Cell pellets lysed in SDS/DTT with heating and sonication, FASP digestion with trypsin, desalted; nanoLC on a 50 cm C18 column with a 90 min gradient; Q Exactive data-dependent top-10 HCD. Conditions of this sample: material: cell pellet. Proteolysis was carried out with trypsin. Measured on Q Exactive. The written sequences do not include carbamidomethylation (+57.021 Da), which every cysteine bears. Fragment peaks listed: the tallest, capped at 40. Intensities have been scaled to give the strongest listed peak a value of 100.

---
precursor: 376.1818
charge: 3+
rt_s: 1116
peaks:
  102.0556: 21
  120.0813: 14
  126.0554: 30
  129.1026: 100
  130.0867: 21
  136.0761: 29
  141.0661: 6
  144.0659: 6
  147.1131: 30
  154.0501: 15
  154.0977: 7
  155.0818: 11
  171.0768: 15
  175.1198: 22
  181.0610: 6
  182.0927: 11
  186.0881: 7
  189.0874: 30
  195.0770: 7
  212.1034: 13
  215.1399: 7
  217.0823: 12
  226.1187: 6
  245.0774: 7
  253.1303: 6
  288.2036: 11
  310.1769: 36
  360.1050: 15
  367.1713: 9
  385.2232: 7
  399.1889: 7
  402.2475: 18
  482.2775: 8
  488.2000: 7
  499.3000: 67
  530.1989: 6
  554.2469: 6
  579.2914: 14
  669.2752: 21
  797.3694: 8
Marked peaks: 147.11: y1 +K; 310.18: y2 +Y; 554.25: y4 +ED; 669.28: y5 +D; 797.37: y6 +K; 399.19: y6²⁺; 217.08: b2 +SE; 129.10: y1-H2O; 130.09: y1-NH3; 189.09: a2; 360.11: internal DED; 488.20: internal KDED; 102.06: imm E; 136.08: imm Y
Best candidate: SELKDEDYK
Estimated probability: 99%
Calculated mass: 1125.5190 Da
Share of listed intensity explained: 50%
Backbone bonds with an ion: 6 of 8
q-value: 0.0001
From protein: Chaperone protein HtpG (htpG, A0AA87NRT2)
Protein positions: 253-261